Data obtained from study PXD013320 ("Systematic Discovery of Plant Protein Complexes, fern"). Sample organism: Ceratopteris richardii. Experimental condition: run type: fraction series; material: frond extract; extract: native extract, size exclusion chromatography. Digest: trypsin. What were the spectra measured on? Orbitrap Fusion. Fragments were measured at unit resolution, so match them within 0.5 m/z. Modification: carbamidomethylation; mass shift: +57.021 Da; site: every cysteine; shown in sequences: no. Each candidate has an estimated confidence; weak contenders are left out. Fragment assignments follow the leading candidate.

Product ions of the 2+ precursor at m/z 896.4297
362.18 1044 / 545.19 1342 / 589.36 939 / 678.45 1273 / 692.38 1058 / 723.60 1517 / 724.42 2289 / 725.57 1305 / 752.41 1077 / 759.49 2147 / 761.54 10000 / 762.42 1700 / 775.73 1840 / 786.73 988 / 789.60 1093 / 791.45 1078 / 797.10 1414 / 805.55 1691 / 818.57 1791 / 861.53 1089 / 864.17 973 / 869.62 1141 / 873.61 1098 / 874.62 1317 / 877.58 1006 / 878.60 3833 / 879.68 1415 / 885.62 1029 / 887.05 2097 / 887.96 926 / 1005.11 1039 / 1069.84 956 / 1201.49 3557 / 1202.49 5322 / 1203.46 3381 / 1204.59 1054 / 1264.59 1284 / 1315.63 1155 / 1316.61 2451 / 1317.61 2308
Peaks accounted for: y4 = 545.19; y5 +F = 692.38; y6 +L = 805.55; y10 = 1264.59; y12^2 +PC = 761.54; y13^2 +N = 818.57
Rank 1: VGNPCENTDLFWALR
Estimated confidence: probable
PTMs: only the fixed ones | Molecular formula: C79H118N22O24S | Calculated mass: 1790.8410 Da | Error: +2.1 ppm | Source protein: FAD-binding PCMH-type domain-containing protein (KP509_10G012600, A0A8T2TZ37) | Location: 280-294 | Protein's organism: Ceratopteris richardii | Residues the ladder does not order: V1-G2, P4-C5, E6-D9, W12-R15